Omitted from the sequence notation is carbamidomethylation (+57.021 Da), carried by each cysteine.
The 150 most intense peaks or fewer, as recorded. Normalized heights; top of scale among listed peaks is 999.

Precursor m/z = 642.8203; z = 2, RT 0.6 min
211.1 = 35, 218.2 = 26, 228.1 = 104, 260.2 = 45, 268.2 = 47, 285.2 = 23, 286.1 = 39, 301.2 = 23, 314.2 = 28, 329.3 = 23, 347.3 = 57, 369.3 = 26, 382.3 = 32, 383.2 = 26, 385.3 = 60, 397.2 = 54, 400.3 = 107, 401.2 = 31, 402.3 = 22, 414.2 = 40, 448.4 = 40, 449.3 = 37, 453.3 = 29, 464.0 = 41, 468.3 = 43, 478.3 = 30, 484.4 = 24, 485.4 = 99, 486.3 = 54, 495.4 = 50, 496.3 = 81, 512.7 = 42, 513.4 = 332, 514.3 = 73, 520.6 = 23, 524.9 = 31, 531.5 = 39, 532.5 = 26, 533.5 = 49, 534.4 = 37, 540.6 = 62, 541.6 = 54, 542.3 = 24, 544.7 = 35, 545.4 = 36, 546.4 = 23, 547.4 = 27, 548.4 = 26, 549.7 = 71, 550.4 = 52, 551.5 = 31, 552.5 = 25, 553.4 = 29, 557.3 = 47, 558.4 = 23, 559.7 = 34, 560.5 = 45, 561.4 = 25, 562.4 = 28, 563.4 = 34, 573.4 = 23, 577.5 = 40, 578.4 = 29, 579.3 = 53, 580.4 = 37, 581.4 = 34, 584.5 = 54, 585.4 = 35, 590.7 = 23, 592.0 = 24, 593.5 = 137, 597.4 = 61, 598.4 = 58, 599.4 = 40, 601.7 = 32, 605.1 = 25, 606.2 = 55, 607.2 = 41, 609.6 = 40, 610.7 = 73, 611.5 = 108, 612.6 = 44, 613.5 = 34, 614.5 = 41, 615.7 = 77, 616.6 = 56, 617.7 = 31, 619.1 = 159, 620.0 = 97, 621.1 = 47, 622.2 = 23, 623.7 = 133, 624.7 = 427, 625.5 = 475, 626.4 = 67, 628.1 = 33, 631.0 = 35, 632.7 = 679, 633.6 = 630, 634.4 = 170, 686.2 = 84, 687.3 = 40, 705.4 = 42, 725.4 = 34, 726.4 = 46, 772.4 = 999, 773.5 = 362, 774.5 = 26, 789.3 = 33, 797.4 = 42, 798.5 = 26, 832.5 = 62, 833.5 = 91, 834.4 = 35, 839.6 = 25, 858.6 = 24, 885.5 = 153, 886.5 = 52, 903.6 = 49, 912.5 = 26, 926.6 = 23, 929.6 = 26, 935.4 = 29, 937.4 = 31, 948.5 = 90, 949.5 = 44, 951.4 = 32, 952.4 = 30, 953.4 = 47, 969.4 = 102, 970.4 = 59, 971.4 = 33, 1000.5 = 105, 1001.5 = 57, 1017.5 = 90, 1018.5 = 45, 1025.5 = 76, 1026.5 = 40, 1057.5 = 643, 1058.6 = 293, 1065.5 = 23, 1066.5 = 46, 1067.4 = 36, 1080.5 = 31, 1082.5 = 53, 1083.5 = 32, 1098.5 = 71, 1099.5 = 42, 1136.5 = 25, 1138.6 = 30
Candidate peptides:
1. VQGDIPDNADLK, 99%
PTMs: none
Mass error: -7.5 ppm
Matched intensity: 35%
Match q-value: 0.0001
Neutral mass: 1283.626 Da
Order not fixed by the main ion series: P6-D7, N8-D10
Fragment assignments: 211.1 = b2-NH3+ | 228.1 = b2+ | 260.2 = y2+ | 268.2 = b3-NH3+ | 285.2 = b3+ | 382.3 = b4-H2O+ | 400.3 = b4+ | 401.2 = b4+ iso1 | 485.4 = a5+ | 495.4 = b5-H2O+ | 496.3 = b5-NH3+ | 513.4 = b5+ | 514.3 = b5+ iso1 | 542.3 = y5-H2O+ | 593.5 = y11++ | 725.4 = b7+ | 772.4 = y7+ | 773.5 = y7+ iso1 | 885.5 = y8+ | 886.5 = y8+ iso1 | 1000.5 = y9+ | 1001.5 = y9+ iso1 | 1025.5 = b10+ | 1026.5 = b10+ iso1 | 1057.5 = y10+ | 1058.6 = y10+ iso1 | 1138.6 = b11+

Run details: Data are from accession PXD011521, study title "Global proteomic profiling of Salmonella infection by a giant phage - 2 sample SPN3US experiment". Digestion enzyme: trypsin. The peptides were measured on LTQ Orbitrap Velos. Fragment masses are of low resolution, good to about 0.5 m/z.